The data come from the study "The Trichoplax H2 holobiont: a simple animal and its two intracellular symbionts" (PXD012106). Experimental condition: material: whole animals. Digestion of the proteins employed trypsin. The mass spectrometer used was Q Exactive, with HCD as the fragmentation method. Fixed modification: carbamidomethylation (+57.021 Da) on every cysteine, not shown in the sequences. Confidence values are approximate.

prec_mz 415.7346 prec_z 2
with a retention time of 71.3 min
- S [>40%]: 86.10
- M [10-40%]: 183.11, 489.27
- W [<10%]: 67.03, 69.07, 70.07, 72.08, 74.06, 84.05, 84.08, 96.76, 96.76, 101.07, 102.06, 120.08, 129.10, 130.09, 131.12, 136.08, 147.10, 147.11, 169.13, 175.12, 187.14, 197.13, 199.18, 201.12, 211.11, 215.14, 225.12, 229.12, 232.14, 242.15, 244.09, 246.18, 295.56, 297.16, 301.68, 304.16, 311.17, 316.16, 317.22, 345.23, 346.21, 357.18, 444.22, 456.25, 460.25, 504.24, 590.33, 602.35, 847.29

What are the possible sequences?
EVIGDAVK
Reliability: high, 95%
Alternatives: none

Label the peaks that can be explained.
72.08 = imm(V), 84.05 = imm(E-H2O), 84.08 = imm(K-NH3), 86.10 = imm(L/I), 102.06 = a1, 129.10 = y1-H2O, 130.09 = y1-NH3, 147.11 = y1, 201.12 = a2, 211.11 = b2-H2O, 229.12 = b2, 244.09 = int GDA, 246.18 = y2, 301.68 = y6^2+, 317.22 = y3, 357.18 = int IGDA, 489.27 = y5, 602.35 = y6

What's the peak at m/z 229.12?
m/z 229.12 is b2: the first 2 residues (EV), charge 1+.

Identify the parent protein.
V-type proton ATPase subunit E (TRIADDRAFT_63784, B3RT30, Trichoplax adhaerens), residues 146 to 153.

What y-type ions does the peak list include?
y1, y2, y3, y5 and y6.